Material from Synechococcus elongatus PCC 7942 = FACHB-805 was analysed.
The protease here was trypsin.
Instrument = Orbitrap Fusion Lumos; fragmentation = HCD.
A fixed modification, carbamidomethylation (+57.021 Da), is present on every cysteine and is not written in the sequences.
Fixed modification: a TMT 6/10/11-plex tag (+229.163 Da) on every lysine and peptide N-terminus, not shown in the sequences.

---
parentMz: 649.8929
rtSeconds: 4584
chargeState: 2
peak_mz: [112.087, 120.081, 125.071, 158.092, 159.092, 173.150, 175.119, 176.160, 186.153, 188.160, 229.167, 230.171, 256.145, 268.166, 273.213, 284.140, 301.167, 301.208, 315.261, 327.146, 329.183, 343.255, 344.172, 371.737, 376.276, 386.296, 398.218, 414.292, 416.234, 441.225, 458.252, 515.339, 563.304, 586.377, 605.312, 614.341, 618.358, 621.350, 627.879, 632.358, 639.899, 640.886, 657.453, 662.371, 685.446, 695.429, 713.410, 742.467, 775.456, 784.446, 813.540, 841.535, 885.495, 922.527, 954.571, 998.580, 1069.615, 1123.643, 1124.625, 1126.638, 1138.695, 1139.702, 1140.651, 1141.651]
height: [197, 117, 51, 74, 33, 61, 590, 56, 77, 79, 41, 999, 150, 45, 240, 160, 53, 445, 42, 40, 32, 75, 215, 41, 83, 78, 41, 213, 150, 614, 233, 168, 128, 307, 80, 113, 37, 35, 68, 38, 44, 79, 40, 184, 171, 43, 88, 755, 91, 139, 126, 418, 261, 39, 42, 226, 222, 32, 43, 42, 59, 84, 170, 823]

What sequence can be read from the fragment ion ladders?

The precursor, m/z 649.8929 with charge state 2+, has neutral mass 1297.771 Da.

y ions read from the C-terminal end; the starting point is water plus a proton (19.018):
y1 175.119: +156.101 = R
y3 458.252: +283.133 = a gap (could be P + W, in either order)
y? 614.341: +156.089 = a gap (could be R, or G + V, in either order)
y? 713.410: +99.069 = V
y? 784.446: +71.036 = A
y? 885.495: +101.049 = T
y? 998.580: +113.085 = L/I
Gap from the last y ion to MH+: 300.20 = A with the terminal +229.16

From a start of one proton (1.007), the b ions read from the N-terminal end:
b1 301.208: +300.201 = A with the terminal +229.16
b2 414.292: +113.084 = L/I
b3 515.339: +101.047 = T
b4 586.377: +71.038 = A
b5 685.446: +99.069 = V
b6 742.467: +57.021 = G
b7 841.535: +99.068 = V
Gap between the last b ion and the whole peptide (MH+, less water): 439.23 = an unassigned stretch

Combined: ALTAVGV[283.133 Da]R. These steps give only the mass of each gap. Read L as L or I.

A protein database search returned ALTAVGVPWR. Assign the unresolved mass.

283.133 Da is PW, whose residues add up to 283.132.
Total: 1297.771 Da calculated, 1297.771 Da from the precursor.

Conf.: 99%
Labelled peaks: 112.087 (immonium R-NH3); 158.092 (y1-NH3); 159.092 (immonium W); 175.119 (y1); 230.171 (cleaved tag); 256.145 (int. PW-CO); 273.213 (a1); 284.140 (int. PW); 301.208 (b1); 329.183 (int. TAVG); 344.172 (y2-NH3); 386.296 (a2); 414.292 (b2); 441.225 (y3-NH3); 458.252 (y3); 515.339 (b3); 586.377 (b4); 614.341 (y5); 640.886 (precursor-H2O++); 657.453 (a5); 685.446 (b5); 713.410 (y6); 742.467 (b6); 784.446 (y7); 813.540 (a7); 841.535 (b7); 885.495 (y8); 998.580 (y9)